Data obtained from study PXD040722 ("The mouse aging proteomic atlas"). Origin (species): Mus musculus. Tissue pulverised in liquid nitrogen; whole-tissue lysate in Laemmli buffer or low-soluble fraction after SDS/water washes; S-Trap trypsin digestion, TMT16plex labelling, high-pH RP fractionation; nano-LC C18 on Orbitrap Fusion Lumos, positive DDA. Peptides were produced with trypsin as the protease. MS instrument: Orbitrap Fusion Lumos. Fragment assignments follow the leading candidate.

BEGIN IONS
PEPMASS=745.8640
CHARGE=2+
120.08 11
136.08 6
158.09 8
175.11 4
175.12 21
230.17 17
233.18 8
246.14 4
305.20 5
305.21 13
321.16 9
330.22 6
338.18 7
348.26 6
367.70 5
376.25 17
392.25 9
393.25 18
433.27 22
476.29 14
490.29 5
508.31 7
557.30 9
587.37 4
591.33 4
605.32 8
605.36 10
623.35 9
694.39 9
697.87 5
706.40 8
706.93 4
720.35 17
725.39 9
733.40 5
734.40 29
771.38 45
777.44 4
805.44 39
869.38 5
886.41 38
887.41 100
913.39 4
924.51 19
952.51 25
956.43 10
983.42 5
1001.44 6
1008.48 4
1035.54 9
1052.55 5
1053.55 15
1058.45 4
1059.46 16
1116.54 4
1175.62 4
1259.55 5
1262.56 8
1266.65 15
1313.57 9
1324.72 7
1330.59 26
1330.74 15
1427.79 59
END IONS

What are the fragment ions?
175.12	y1 +R
338.18	y2 +Y
771.38	y6
886.41	y7 +D
1001.44	y8 +N[Deamidated]
1058.45	y9 +G
433.27	b1 +[TMTpro]-Q
490.29	b2 +G
605.32	b3 +N[Deamidated]
720.35	b4 +D
158.09	y1-NH3
321.16	y2-NH3
869.38	y7-NH3
983.42	y8-H2O
120.08	immonium F
136.08	immonium Y
305.21	tag ion

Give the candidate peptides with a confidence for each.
{"[TMTpro]-QGN[Deamidated]DFGTQYR": "high"}

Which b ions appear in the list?
b1, b2, b3 and b4.

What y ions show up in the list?
y1, y2, y6, y7, y8 and y9.